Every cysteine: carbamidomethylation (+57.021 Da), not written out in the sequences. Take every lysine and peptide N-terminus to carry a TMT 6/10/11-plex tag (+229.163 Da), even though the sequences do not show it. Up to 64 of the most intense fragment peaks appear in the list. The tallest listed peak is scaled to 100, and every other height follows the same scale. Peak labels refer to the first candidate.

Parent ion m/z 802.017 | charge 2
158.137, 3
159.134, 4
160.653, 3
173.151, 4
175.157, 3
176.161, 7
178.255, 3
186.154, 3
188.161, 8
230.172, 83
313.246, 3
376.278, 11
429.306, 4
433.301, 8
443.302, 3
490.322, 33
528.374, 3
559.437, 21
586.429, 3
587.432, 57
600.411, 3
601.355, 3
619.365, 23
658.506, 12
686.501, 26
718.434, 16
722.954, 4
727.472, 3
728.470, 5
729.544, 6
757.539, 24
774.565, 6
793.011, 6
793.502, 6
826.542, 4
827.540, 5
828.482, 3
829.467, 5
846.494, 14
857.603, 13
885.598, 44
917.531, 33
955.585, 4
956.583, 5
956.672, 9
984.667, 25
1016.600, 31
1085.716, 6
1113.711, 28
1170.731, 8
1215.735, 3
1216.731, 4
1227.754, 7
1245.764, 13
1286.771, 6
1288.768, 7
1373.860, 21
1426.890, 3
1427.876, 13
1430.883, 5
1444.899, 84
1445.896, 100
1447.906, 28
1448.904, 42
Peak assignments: 376.28 -> y1 | 433.30 -> y2 | 490.32 -> y3 | 619.37 -> y4 | 718.43 -> y5 | 846.49 -> y6 | 917.53 -> y7 | 1016.60 -> y8 | 587.43 -> b1 | 686.50 -> b2 | 757.54 -> b3 | 885.60 -> b4 | 443.30 -> b4++ | 984.67 -> b5 | 1113.71 -> b6 | 1170.73 -> b7 | 1227.75 -> b8 | 601.36 -> y4-H2O | 828.48 -> y6-H2O | 829.47 -> y6-NH3 | 559.44 -> a1 | 658.51 -> a2 | 729.54 -> a3 | 857.60 -> a4 | 956.67 -> a5 | 1085.72 -> a6 | 793.01 -> p-H2O++ | 793.50 -> p-NH3++ | 230.17 -> cleaved tag
Match: KVAQVEGGK
Estimated confidence: 99%
Formula: C63[13C]12H130N15[15N]3O19
Calculated mass: 1602.0073 Da
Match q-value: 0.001
Source protein: Small ribosomal subunit protein uS3 (rpsC, B8G1X2)
Location: 211-219
Organism: Desulfitobacterium hafniense
Neutral mass: 1602.019 Da

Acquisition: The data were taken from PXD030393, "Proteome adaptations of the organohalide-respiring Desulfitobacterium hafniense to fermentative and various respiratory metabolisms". The sample comes from Desulfitobacterium hafniense DCB-2. Conditions of this sample: strain: DCB-2; material: cells; extract: OFF-Gel peptide fraction; fraction: 11. The digestion used trypsin. Acquisition: HCD on Orbitrap Fusion Lumos.